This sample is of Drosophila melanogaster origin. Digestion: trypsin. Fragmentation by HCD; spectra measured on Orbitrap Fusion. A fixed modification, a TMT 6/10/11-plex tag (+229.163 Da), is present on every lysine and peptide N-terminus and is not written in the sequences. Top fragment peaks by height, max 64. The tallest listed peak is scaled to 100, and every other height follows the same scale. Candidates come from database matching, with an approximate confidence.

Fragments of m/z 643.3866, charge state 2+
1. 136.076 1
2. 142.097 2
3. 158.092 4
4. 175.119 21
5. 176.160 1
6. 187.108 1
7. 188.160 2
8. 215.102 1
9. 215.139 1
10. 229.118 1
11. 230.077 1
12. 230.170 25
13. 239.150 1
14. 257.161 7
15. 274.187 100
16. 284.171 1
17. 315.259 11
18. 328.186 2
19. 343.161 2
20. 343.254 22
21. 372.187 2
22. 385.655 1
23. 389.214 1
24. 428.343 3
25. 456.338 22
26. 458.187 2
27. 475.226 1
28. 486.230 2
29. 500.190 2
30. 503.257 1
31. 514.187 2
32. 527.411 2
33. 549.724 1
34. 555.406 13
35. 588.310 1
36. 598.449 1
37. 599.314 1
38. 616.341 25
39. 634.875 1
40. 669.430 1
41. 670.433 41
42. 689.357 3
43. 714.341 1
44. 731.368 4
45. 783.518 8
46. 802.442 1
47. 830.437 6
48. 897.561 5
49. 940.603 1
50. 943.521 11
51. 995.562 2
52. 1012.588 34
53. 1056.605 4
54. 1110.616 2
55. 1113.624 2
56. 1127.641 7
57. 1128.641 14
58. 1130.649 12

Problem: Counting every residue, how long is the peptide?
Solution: 9 residues long.

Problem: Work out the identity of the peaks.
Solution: 175.119 y1 +R; 274.187 y2 +V; 389.214 y3 +D; 503.257 y4 +N; 616.341 y5 +L; 731.368 y6 +D; 830.437 y7 +V; 943.521 y8 +L; 343.254 b1 +L; 456.338 b2 +L; 555.406 b3 +V; 670.433 b4 +D; 783.518 b5 +L; 897.561 b6 +N; 1012.588 b7 +D; 158.092 y1-NH3; 257.161 y2-NH3; 372.187 y3-NH3; 486.230 y4-NH3; 599.314 y5-NH3; 714.341 y6-NH3; 995.562 b7-NH3; 315.259 a1; 428.343 a2; 527.411 a3; 634.875 precursor-NH3 2+; 187.108 int. VD-CO; 215.102 int. VD; 229.118 int. DL; 230.077 int. ND; 328.186 int. LVD; 343.161 int. DLN; 458.187 int. DLND; 230.170 cleaved tag

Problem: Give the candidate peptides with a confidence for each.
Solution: LLVDLNDVR
How sure: 0.99